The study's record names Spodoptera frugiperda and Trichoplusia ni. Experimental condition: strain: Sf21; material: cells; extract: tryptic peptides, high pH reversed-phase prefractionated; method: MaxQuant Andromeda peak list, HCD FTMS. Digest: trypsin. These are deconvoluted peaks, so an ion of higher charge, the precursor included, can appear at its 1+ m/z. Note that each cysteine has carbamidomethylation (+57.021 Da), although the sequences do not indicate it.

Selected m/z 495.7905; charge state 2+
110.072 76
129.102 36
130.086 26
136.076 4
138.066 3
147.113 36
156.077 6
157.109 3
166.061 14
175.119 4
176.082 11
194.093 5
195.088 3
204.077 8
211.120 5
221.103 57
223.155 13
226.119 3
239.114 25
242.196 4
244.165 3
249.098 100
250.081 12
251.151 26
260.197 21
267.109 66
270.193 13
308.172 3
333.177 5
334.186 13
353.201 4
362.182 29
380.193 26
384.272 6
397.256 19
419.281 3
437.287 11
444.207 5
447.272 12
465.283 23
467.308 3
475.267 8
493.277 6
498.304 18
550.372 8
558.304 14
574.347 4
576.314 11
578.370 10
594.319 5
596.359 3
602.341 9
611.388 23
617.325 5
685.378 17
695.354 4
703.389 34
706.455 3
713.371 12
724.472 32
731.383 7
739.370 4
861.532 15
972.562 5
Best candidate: EHLLTHLK 50% or EHLLTHIK 50%
The I/L forms fit the peaks equally well.
Annotation (first sequence):
ion	m/z
y1 +K	147.113
y2 +L	260.197
y3 +H	397.256
y4 +T	498.304
y5 +L	611.388
y6 +L	724.472
y7 +H	861.532
b2 +EH	267.109
b3 +L	380.193
b4 +L	493.277
b5 +T	594.319
b6 +H	731.383
y1-H2O	129.102
y1-NH3	130.086
y6-H2O	706.455
b2-H2O	249.098
b3-H2O	362.182
b4-H2O	475.267
b5-H2O	576.314
b6-H2O	713.371
a2	239.114
a4	465.283
a6	703.389
int HL-CO	223.155
int HL	251.151
Imm-H	110.072